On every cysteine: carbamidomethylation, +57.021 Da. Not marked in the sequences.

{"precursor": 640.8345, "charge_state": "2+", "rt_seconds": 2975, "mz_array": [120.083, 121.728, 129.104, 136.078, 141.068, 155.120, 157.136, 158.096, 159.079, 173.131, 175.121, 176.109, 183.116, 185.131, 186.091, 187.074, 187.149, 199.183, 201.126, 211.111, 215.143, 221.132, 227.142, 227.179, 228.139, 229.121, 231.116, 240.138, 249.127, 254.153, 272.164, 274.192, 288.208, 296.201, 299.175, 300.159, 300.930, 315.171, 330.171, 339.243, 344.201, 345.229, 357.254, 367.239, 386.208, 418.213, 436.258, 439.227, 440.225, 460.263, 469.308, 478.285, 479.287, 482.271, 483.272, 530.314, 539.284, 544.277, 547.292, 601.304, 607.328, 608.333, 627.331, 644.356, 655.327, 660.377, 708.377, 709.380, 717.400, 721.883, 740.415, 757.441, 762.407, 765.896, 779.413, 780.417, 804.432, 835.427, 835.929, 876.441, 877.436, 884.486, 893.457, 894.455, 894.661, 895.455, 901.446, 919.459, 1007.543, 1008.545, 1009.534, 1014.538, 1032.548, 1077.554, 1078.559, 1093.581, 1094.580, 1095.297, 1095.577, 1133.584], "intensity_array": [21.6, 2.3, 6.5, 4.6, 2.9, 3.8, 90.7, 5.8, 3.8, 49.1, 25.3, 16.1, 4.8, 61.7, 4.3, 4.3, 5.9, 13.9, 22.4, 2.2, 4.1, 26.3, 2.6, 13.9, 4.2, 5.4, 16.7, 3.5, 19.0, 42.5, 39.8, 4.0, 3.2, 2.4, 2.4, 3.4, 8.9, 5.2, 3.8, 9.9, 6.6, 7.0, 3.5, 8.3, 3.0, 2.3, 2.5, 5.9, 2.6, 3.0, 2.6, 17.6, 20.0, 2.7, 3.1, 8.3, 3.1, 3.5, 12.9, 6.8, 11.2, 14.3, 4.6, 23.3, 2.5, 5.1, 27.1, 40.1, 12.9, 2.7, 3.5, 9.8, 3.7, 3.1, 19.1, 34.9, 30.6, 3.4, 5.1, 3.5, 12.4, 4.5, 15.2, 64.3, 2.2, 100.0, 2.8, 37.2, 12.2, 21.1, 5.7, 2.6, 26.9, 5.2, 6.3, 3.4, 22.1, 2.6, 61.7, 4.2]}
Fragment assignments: 175.121 [y1 +R], 274.192 [y2 +V], 345.229 [y3 +A], 547.292 [y5 +SD], 660.377 [y6 +L], 717.400 [y7 +G], 804.432 [y8 +S], 919.459 [y9 +D], 1032.548 [y10 +L], 249.127 [b2 +FT], 158.096 [y1-NH3], 901.446 [y9-H2O], 1014.538 [y10-H2O], 231.116 [b2-H2O], 344.201 [b3-H2O], 221.132 [a2], 120.083 [immonium F]
Putative IDs:
1. FTLDSGLSDAVR, 0.99
Modified residues: none; Calculated monoisotopic mass: 1279.6408 Da; Share of listed intensity explained: 19%; Bond coverage: 9 of 11; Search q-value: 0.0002; Organism: Carnobacterium maltaromaticum; Measured neutral mass: 1279.654 Da; Stretches of unproven order: F1-T2, S8-D9
Probable second peptide in the scan: ALSLNATEGFVR (2+, m/z 639.35): 185.131 [b2], 272.164 [b3], 478.285 [y4], 607.328 [y5], 708.377 [y6], 779.413 [y7], 893.457 [y8], 1093.581 [y10]

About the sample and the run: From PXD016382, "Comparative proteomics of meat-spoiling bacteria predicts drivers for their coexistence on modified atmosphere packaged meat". Recorded for this sample: material: bacterial cells; medium: meat simulation medium; time: exponential growth phase. Protease for the digest: trypsin. MS2 spectra: HCD, acquired on Q Exactive HF-X.